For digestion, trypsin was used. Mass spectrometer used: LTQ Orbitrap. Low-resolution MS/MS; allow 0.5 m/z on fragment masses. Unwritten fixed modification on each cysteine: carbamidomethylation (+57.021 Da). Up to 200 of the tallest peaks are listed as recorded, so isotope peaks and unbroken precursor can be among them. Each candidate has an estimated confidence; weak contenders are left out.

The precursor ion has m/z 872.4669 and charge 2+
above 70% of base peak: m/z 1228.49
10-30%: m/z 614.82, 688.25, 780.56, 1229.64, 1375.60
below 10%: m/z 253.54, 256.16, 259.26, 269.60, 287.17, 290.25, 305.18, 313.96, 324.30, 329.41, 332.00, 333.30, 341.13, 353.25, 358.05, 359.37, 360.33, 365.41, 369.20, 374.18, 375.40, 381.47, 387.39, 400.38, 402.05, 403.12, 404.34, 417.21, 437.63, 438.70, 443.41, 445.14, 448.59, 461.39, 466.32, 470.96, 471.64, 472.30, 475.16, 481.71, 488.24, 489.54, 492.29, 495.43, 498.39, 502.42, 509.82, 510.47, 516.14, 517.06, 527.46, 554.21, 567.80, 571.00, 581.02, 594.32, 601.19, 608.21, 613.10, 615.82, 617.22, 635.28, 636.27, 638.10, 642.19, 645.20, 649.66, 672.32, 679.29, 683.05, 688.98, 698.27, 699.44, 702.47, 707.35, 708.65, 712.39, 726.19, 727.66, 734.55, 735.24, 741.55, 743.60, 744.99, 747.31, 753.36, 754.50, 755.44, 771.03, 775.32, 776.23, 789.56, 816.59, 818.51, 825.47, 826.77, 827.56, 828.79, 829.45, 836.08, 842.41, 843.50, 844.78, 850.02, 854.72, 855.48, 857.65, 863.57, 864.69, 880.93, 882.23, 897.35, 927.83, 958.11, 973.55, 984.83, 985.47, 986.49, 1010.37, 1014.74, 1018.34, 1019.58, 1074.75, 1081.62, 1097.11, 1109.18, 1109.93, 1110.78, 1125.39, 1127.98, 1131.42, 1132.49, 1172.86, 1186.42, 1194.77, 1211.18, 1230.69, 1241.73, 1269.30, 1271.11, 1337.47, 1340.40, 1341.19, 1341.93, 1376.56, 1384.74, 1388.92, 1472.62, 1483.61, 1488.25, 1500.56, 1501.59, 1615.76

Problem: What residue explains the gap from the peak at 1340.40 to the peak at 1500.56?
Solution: Observed difference: 160.16. Matching residue: cysteine (C) with carbamidomethylation. Residue mass: 160.03.

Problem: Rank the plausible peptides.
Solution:
1) LAALFPLHFVCACPK, 0.99

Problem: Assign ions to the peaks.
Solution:
m/z 488.24: a5+
m/z 509.82: y8++
m/z 516.14: b5+
m/z 517.06: b5+ 13C
m/z 614.82: y10++
m/z 635.28: y5+
m/z 636.27: y5+ 13C
m/z 688.25: y11++
m/z 744.99: y12++
m/z 780.56: y13++
m/z 1010.37: b9+
m/z 1018.34: y8+
m/z 1131.42: y9+
m/z 1132.49: y9+ 13C
m/z 1228.49: y10+
m/z 1229.64: y10+ 13C
m/z 1340.40: b12+
m/z 1375.60: y11+
m/z 1376.56: y11+ 13C
m/z 1500.56: b13+
m/z 1501.59: b13+ 13C

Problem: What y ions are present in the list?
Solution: y5, y8, y9, y10, y11, y12 and y13.

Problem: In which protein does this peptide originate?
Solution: ornithine carbamoyltransferase (OsJ_08078, A0A8J8XQK2), residues 233 to 247.